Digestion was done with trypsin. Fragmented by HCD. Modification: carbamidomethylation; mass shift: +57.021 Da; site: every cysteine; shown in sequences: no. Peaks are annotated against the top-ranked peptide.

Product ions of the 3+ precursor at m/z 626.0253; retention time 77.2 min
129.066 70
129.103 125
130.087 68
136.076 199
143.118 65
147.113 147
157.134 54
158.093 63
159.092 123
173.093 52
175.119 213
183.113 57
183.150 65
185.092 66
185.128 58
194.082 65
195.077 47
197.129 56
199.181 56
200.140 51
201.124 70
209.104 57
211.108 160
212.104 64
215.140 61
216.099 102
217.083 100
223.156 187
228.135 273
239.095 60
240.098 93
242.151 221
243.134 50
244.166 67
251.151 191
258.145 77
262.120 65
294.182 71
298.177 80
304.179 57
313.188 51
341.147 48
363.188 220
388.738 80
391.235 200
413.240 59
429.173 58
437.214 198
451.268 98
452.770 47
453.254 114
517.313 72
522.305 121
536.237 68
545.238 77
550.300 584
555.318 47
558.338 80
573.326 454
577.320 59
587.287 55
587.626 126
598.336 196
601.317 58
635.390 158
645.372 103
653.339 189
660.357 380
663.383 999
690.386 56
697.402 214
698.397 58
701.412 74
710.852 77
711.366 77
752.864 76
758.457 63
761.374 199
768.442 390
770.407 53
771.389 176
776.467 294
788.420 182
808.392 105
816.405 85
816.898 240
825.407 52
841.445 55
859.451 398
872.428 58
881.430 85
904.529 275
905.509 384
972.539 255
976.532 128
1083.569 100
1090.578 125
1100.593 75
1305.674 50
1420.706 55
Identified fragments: y1-H2O+ (129.103); y1-NH3+ (130.087); y1+ (147.113); int IA-CO (157.134); y3-H2O++ (173.093); int LS-H2O (183.113); int SP (185.092); int IA (185.128); int LS (201.124); int QS (216.099); int SE (217.083); a2+ (223.156); int IQ (242.151); b2+ (251.151); y2-H2O+ (258.145); int SPL (298.177); b3-H2O+ (304.179); int QLA (313.188); y3+ (363.188); b7++ (388.738); int IADL (413.240); b4+ (437.214); b8++ (452.770); a5+ (522.305); b5+ (550.300); y5-H2O+ (555.318); y5+ (573.326); y11-H2O++ (598.336); a6+ (635.390); b6-H2O+ (645.372); y6+ (660.357); b6+ (663.383); b7-H2O+ (758.457); y7-H2O+ (770.407); y7-NH3+ (771.389); b7+ (776.467); y7+ (788.420); y8-H2O+ (841.445); y8+ (859.451); b8+ (904.529); y9+ (972.539); y10-NH3+ (1083.569); y10+ (1100.593)
Peptide: HIADLLIQLAQSPLSEK
Confidence: 99%
PTMs: none
Elemental formula: C84H142N22O26
Error: +4.0 ppm
Matched intensity: 55%
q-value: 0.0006
Precursor neutral mass: 1875.054 Da
Order taken from the database: H1-I2, A3-D4, P13-L14, S15-E16